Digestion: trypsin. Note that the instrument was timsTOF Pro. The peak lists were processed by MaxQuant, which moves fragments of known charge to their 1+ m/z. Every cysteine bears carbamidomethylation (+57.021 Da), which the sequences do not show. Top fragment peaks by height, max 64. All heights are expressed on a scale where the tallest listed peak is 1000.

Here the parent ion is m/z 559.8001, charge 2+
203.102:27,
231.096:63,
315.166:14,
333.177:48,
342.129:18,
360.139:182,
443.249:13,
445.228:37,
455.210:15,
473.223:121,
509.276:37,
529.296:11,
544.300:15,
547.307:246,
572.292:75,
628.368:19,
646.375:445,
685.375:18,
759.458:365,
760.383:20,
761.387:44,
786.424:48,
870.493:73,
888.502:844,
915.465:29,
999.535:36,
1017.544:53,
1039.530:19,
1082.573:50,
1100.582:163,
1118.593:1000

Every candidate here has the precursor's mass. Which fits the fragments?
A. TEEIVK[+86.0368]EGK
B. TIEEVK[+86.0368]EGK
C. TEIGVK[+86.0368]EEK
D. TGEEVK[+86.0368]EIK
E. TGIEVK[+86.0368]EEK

It's A: TEEIVK[+86.0368]EGK.

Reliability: 0.90
Annotation: prec (1118.593), y7 (888.502), y5 (646.375), y6 (759.458), y4 (547.307), b3 (360.139), b4 (473.223), b5 (572.292), y7-18 (870.493), b2 (231.096), y8 (1017.544), y3 (333.177), b6 (786.424), y8^2 (509.276), a4 (445.228), y8-18 (999.535), b7 (915.465), a2 (203.102), y5-18 (628.368), b3-18 (342.129), a5 (544.300), b4-18 (455.210), y3-18 (315.166), int(VK[+86.0368]E) (443.249), y4-18 (529.296)